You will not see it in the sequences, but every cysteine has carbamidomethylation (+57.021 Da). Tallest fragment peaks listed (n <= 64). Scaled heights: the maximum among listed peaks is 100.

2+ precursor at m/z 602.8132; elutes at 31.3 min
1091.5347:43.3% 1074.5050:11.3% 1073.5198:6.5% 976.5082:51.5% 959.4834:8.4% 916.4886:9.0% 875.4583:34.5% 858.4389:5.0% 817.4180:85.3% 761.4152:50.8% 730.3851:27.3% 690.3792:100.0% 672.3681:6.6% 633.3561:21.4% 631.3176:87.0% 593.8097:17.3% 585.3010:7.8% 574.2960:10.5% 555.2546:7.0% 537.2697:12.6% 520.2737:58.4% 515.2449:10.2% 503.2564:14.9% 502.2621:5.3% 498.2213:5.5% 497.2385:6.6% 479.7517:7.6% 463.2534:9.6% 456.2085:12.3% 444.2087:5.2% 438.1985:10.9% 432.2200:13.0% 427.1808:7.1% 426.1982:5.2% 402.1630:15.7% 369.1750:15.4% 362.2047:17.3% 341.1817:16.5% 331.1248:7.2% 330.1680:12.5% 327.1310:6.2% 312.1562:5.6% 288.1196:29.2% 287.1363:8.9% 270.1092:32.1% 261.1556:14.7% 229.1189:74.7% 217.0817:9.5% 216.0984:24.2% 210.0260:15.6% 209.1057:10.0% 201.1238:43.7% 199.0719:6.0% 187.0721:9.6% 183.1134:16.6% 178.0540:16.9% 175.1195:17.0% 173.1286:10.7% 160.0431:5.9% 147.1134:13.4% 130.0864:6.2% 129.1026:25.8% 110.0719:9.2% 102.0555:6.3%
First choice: IDTNAGLGTTNK
Chance of being right: 0.99
Next best: none
Formula: C49H85N15O20; Theoretical neutral mass: 1203.6095 Da; Precursor mass error: +1.9 ppm; Intensity explained: 61%; From protein: Cytochrome c oxidase subunit 2 (coxB, A0ABT6TNS7); Observed mass: 1203.612 Da; Order not fixed by the main ion series: none
Peak identities:
* 690.3792 = y(7)+
* 229.1189 = b(2)+
* 520.2737 = y(5)+
* 976.5082 = y(10)+
* 761.4152 = y(8)+
* 201.1238 = a(2)+
* 1091.5347 = y(11)+
* 875.4583 = y(9)+
* 129.1026 = y(1)-H2O+
* 216.0984 = int. TN
* 633.3561 = y(6)+
* 362.2047 = y(3)+
* 593.8097 = parent-H2O++
* 402.1630 = int. DTNA
* 261.1556 = y(2)+
* 147.1134 = y(1)+
* 537.2697 = y(11)-H2O++
* 330.1680 = b(3)+
* 1074.5050 = y(11)-NH3+
* 515.2449 = b(5)+
* 463.2534 = y(4)+
* 217.0817 = int. DT
* 287.1363 = int. TNA
* 959.4834 = y(10)-NH3+
* 479.7517 = y(10)-H2O++
* 331.1248 = int. DTN
* 427.1808 = b(4)-NH3+
* 497.2385 = b(5)-H2O+
* 672.3681 = y(7)-H2O+
* 1073.5198 = y(11)-H2O+
* 130.0864 = y(1)-NH3+
* 199.0719 = int. DT-H2O
* 312.1562 = b(3)-H2O+
* 498.2213 = b(5)-NH3+
* 502.2621 = y(5)-H2O+
* 444.2087 = b(4)+
* 426.1982 = b(4)-H2O+
* 858.4389 = y(9)-NH3+

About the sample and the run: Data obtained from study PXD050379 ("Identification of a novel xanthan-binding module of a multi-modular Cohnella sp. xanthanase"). Sample from Cohnella sp. Proteins were cut into peptides with trypsin. MS/MS on Q Exactive HF, fragmentation by HCD.